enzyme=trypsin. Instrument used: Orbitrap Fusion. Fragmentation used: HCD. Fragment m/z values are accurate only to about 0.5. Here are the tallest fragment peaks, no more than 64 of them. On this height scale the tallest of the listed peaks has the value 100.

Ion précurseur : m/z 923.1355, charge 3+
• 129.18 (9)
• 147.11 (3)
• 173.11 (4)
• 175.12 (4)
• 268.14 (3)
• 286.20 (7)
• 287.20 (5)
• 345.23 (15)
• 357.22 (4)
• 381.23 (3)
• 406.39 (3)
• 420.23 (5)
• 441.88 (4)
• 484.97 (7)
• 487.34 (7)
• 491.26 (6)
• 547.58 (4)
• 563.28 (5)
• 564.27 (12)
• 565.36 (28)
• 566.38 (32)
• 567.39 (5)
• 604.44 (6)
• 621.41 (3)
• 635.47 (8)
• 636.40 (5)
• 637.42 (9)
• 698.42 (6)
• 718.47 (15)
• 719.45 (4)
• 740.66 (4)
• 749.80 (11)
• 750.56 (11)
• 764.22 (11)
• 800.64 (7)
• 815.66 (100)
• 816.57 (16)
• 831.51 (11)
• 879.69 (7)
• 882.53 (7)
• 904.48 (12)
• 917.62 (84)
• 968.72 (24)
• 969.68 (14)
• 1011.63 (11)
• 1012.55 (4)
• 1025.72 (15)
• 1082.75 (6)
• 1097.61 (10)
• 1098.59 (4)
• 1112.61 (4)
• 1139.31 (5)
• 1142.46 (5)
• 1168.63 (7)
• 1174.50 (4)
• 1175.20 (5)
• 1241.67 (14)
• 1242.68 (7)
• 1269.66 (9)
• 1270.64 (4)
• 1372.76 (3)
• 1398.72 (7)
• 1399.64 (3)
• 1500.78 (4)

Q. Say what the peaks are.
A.
y1 +R 175.12
y4 +GTS 420.23
y5 +A 491.26
y6 +L 604.44
y7 +N 718.47
y8 +L 831.51
y9 +H 968.72
y9(2+) 484.97
y10 +E 1097.61
y11 +A 1168.63
y12 +T 1269.66
y12(2+) 635.47
y13 +E 1398.72
y14(2+) +K 764.22
b5 487.34
b7 +PN 698.42
b8(2+) +L 406.39
b9 +A 882.53
b9(2+) 441.88
b10 +E 1011.63
b11 +T 1112.61
b12 +E 1241.67
b12(2+) 621.41
b14(2+) +KE 749.80
b15(2+) +T 800.64
b19(2+) 1025.72
b20(2+) +N 1082.75
b21(2+) +L 1139.31
y3-18 345.23
b6-18 566.38
a1 129.18
parent-18(3+) 917.62
y7 isotope 719.45
y9 isotope 969.68
b10 isotope 1012.55
y10 isotope 1098.59
b12 isotope 1242.68
y12 isotope 1270.64
y13 isotope 1399.64

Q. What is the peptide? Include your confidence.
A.
1. RTASAPNLAETEKETAEHLNLAGTSR [high, 99%]

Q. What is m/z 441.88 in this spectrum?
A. The ion at m/z 441.88 is b9(2+), corresponding to the first 9 residues (RTASAPNLA), charge 2+.

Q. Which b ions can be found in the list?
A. b5, b7, b8, b9, b10, b11, b12, b14, b15, b19, b20 and b21.